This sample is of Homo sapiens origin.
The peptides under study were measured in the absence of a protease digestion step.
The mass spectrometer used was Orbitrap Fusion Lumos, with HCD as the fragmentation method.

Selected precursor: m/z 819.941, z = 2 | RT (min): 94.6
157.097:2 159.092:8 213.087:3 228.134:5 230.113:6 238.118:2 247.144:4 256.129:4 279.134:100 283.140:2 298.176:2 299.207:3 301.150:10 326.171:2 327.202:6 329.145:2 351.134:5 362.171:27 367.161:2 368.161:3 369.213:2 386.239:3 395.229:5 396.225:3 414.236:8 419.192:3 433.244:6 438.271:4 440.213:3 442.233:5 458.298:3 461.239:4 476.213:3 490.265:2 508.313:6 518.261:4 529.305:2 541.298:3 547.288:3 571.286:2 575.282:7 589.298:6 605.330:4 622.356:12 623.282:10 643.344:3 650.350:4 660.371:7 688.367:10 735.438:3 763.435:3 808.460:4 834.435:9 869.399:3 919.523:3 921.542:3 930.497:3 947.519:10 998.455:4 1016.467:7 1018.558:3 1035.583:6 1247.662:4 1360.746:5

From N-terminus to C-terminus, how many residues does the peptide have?
16 residues long.

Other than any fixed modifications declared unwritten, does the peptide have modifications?
No modification to report.

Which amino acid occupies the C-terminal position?
That is tyrosine (Y).

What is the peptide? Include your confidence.
SAAALPSPILNPDIPY
Confidence in the match: firm

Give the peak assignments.
230.113	b3
279.134	y2
283.140	b4-H2O
298.176	internal LPS
301.150	b4
326.171	internal PDI
327.202	internal AAAL
369.213	internal ALPS
386.239	a5
395.229	internal LPSP
396.225	b5-H2O
414.236	b5
438.271	internal PILN
440.213	internal LNPD
508.313	internal PSPIL
622.356	internal PSPILN
650.350	internal PILNPD
808.460	b9
921.542	b10
1018.558	b11-NH3
1035.583	b11
1247.662	b13
1360.746	b14